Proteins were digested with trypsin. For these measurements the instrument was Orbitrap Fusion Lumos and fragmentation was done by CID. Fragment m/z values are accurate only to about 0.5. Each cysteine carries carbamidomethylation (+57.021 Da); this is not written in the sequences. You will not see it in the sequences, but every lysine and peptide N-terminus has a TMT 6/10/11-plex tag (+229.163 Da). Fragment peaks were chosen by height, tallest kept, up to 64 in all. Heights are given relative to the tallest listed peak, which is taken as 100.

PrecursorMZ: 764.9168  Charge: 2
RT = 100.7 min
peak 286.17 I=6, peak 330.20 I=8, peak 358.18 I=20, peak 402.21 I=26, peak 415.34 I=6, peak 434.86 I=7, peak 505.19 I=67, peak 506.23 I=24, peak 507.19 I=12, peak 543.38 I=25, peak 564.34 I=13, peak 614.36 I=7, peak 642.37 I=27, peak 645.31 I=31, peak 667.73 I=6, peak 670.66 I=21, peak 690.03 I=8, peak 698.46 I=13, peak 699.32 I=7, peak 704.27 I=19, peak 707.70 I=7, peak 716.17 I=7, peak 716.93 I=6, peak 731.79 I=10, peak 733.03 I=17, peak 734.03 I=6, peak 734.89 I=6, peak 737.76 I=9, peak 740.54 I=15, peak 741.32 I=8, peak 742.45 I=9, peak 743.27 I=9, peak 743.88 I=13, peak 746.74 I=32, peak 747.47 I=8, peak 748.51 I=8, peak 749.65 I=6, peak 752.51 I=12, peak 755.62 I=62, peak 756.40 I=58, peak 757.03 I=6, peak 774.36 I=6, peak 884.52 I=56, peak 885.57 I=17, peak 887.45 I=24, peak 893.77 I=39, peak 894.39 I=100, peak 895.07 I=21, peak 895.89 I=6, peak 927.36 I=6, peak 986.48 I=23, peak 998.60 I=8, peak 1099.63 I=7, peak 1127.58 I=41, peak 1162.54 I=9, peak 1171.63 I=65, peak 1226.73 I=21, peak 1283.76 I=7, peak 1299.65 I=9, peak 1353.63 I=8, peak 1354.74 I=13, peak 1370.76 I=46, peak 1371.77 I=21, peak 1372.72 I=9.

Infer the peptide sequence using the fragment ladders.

The precursor m/z of 764.9168 at charge 2+ translates to a neutral mass of 1527.819 Da.

y series, reading in from the C-terminus, initial value water plus a proton (19.018):
y(n) 402.21: +383.19 = a gap that this step does not resolve
y(n) 645.31: +243.10 = a gap that could be D + Q, or E + N, or G + W, or R + S
y(n) 774.36: +129.05 = E
y(n) 887.45: +113.09 = L/I
y(n) 986.48: +99.03 = V
y(n) 1171.63: +185.15 = a gap that could be A + N, or G + Q
Subtracting the last y ion from MH+: 357.20 = Q with the terminal +229.16

Beginning at a proton (1.007), read the b ions from the N-terminus:
b1 358.18: +357.17 = Q with the terminal +229.16
b2 415.34: +57.16 = G
b3 543.38: +128.04 = Q
b4 642.37: +98.99 = V
b6 884.52: +242.15 = a gap that could be E + L/I, or N + Q
b7 998.60: +114.08 = N
b8 1127.58: +128.98 = E
b9 1226.73: +99.15 = V
b10 1283.76: +57.03 = G
b11 1354.74: +70.98 = A
Remainder from the last b ion to MH+ minus water: 156.08 = R

The matching peptide is QGQVLENEVGAR; 1527.821 Da is its calculated mass. The mass differences alone cannot distinguish L from I.

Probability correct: 0.99
Fragment matches:
y4 402.21
y6 645.31
y7 774.36
y8 887.45
y9 986.48
y11 1171.63
b1 358.18
b2 415.34
b3 543.38
b4 642.37
b6 884.52
b7 998.60
b8 1127.58
b9 1226.73
b10 1283.76
b11 1354.74
y3-NH3 286.17
a1 330.20
a4 614.36
a8 1099.63
b6 isotope 885.57